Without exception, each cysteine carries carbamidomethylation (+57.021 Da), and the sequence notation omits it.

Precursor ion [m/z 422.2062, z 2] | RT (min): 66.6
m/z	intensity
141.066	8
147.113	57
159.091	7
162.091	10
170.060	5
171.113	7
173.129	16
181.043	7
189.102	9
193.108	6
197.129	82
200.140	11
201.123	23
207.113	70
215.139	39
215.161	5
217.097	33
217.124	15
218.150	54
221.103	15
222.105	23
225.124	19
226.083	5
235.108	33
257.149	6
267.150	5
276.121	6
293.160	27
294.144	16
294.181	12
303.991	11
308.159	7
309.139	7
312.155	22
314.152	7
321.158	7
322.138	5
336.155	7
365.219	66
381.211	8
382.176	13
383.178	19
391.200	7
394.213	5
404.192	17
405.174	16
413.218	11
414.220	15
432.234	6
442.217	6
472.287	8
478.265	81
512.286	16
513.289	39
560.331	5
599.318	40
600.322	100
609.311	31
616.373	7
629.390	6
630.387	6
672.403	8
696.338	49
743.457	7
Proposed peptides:
1. FSMPSFK, high, 99%
Theoretical neutral mass: 842.3997 Da
Precursor error: -2.1 ppm
Explained intensity: 29%
Bonds covered: 6 of 6
Protein match: AHNAK nucleoprotein (AHNAK, A0A3Q1NE82)
Residues: 1136-1142
Precursor neutral mass: 842.398 Da
Residues whose order the peaks leave open: none
Peak assignments:
| m/z | ion |
|---|---|
| 147.113 | y1 |
| 207.113 | a2 |
| 217.097 | b2-H2O |
| 235.108 | b2 |
| 294.181 | y2 |
| 381.211 | y3 |
| 478.265 | y4 |
| 609.311 | y5 |
| 696.338 | y6 |

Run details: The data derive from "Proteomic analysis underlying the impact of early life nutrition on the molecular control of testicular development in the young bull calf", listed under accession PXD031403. The sample derives from Bos taurus. Sample conditions: material: testes parenchyma. Digested with trypsin. The peptide ions were fragmented by HCD; the mass spectrometer was Q Exactive.